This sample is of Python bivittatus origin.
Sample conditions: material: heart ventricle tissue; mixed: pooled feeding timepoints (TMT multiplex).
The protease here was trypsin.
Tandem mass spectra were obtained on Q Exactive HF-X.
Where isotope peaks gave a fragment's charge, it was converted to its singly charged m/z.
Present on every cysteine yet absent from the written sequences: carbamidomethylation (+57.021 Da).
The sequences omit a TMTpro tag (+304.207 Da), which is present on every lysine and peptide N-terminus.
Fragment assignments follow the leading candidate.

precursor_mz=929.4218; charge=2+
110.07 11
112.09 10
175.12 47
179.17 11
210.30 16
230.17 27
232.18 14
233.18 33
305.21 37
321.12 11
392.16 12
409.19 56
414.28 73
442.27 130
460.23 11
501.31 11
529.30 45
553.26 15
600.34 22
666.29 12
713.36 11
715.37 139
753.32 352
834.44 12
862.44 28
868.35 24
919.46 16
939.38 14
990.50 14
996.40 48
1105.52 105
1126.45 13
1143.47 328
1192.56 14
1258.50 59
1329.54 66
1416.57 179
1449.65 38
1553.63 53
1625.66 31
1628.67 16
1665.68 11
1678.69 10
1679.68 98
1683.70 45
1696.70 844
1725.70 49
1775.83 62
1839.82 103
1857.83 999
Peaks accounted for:
110.07 immonium H
112.09 immonium R-NH3
175.12 y1
305.21 intact tag
321.12 y2-NH3
392.16 y3-NH3
409.19 y3
414.28 a1
442.27 b1
501.31 a2
529.30 b2
553.26 b8²⁺
600.34 b3
666.29 y5
715.37 b4
753.32 y6
834.44 a5
862.44 b5
868.35 y7
919.46 b6
939.38 y8
990.50 b7
996.40 y9
1105.52 b8
1126.45 y10-NH3
1143.47 y10
1192.56 b9
1258.50 y11
1329.54 y12
1416.57 y13
1449.65 b11
1857.83 precursor
Ranking:
1. HSADFGADSQEAM(diox)R: 90%
Modified residues: dioxidation on M13 | Chemical formula: C69[13C]7H117N21[15N]2O29S | Share of listed intensity explained: 67% | Backbone bonds with an ion: 11 of 13 | Protein's organism: Python bivittatus | Residues whose order the peaks leave open: Q10-E11, A12-M13